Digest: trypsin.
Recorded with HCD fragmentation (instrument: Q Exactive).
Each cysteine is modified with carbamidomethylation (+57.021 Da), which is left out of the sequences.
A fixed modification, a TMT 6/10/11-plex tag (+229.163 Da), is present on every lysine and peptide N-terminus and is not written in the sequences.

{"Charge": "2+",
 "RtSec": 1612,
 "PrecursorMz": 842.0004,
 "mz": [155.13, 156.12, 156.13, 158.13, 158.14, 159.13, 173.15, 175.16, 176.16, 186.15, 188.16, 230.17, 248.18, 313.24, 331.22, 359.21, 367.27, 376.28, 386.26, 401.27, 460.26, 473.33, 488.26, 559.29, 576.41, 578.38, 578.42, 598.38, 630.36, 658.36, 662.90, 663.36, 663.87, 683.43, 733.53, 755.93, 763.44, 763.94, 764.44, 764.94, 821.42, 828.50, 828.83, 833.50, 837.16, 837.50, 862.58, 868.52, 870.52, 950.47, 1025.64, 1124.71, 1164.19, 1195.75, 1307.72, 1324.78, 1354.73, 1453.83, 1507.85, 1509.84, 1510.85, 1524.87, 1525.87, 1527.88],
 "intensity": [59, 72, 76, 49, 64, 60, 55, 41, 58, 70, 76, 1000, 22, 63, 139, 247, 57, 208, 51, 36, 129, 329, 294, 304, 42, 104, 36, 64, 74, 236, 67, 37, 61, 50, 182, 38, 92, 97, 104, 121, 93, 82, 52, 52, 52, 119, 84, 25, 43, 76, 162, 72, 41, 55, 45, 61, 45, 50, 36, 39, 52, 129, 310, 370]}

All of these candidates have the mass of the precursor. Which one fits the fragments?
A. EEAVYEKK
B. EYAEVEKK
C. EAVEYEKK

Candidate A. b and y ions with a match: 16 for A, 9 for B and 11 for C.

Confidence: firm, 99%
Peak assignments:
230.17 → cleaved tag
331.22 → a1
359.21 → b1
376.28 → y1
460.26 → a2
488.26 → b2
559.29 → b3
598.38 → y6++
630.36 → a4
658.36 → b4
662.90 → y7++
733.53 → y2
821.42 → b5
833.50 → p-NH3++
862.58 → y3
950.47 → b6
1025.64 → y4
1124.71 → y5
1195.75 → y6
1307.72 → b7
1324.78 → y7